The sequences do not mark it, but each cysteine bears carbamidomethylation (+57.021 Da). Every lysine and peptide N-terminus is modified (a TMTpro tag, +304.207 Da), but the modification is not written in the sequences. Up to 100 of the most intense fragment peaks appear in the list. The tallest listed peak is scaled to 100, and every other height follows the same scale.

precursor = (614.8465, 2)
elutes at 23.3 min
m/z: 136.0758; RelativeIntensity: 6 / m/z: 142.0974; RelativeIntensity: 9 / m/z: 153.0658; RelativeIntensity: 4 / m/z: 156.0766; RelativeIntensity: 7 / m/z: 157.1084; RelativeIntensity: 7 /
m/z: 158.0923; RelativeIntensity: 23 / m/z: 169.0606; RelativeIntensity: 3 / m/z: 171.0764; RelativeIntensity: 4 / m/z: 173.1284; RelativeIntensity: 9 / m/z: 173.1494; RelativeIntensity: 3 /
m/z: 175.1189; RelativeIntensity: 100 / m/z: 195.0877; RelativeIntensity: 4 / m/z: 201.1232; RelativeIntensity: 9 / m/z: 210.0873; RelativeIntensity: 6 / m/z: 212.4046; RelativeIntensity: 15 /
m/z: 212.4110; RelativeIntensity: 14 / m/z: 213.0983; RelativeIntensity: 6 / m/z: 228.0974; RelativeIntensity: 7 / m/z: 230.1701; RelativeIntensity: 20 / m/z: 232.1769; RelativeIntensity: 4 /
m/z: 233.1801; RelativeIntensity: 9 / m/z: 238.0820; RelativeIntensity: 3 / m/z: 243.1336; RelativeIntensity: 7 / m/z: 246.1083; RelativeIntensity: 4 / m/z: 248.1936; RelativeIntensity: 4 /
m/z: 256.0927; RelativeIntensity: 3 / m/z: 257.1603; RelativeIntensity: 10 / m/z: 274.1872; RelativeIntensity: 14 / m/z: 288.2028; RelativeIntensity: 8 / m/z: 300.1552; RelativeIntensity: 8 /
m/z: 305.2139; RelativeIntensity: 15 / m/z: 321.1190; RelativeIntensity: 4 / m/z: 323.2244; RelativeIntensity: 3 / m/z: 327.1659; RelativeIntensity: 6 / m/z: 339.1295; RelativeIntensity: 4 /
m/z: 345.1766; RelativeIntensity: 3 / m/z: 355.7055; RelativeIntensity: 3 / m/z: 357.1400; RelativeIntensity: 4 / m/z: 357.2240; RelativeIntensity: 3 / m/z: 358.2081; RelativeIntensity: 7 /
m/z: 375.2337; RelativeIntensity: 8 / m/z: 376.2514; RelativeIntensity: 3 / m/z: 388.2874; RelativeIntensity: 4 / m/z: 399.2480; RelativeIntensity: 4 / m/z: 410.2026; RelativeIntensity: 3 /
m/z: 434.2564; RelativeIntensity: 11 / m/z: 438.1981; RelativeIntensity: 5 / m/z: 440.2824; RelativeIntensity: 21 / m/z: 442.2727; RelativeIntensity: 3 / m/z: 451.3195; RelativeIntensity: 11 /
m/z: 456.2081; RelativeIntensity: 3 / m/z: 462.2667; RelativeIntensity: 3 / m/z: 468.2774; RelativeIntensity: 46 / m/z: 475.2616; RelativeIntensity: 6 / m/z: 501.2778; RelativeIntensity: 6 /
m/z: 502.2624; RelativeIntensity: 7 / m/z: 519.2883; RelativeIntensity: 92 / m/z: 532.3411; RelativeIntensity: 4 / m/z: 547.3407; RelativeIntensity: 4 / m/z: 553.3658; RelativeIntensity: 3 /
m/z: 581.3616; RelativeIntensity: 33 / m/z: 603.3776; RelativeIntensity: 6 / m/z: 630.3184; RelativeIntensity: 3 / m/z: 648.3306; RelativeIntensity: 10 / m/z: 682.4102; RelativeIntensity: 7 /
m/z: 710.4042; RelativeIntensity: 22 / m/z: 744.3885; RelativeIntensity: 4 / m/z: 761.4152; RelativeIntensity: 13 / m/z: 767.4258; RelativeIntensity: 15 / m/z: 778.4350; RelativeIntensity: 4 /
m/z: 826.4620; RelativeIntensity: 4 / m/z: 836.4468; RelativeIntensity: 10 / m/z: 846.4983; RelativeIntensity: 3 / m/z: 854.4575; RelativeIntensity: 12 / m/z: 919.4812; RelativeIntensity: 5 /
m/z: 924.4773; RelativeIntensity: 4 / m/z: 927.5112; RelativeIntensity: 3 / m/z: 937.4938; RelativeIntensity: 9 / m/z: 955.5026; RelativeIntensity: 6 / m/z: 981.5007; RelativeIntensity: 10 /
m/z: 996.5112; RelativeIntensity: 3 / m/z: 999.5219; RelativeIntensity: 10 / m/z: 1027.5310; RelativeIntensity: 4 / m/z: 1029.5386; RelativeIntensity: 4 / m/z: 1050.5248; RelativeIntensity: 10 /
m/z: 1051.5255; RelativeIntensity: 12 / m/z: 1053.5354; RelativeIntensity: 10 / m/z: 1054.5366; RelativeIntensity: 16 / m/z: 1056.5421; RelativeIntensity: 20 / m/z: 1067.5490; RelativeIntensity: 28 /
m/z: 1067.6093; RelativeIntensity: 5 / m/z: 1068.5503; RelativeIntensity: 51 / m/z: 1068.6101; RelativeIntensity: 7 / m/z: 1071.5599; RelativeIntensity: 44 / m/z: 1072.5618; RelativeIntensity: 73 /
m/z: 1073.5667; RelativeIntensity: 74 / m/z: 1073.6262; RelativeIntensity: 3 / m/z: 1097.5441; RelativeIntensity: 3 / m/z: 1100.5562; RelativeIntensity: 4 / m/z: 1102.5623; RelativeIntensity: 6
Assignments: {"imm(Y)": 136.08, "y1-H2O": 157.11, "y1-NH3": 158.09, "internal-TV-CO": 173.13, "y1": 175.12, "internal-TV": 201.12, "internal-GST-H2O": 228.10, "internal-LE": 243.13, "internal-GST": 246.11, "y2-NH3": 257.16, "y2": 274.19, "internal-LEG": 300.16, "intact tag": 305.21, "internal-GSTV": 345.18, "y3-H2O": 357.22, "y3-NH3": 358.21, "y3": 375.23, "a1": 440.28, "y4": 462.27, "b1": 468.28, "y5-H2O": 501.28, "y5-NH3": 502.26, "y5": 519.29, "a2": 553.37, "b2": 581.36, "y6-H2O": 630.32, "y6": 648.33, "a3": 682.41, "b3": 710.40, "y7-NH3": 744.39, "y7": 761.42, "b4": 767.43, "a5": 826.46, "b5-H2O": 836.45, "b5": 854.46, "a6": 927.51, "b6-H2O": 937.49, "b6": 955.50}
Sequence: YLEGSTVR (near certain, 99%)
Modified residues: only the fixed ones
Calculated mass: 1227.6784 Da
Error: +0.0 ppm
Intensity explained: 48%
Backbone bonds with an ion: 7 of 7
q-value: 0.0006
Measured neutral mass: 1227.678 Da
Residues the ladder does not order: none

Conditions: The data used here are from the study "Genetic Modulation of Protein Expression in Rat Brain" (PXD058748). The sample was prepared from Rattus norvegicus. The sample: material: whole brain. Digest: trypsin. The spectra come from Orbitrap Fusion, and fragmentation was by HCD.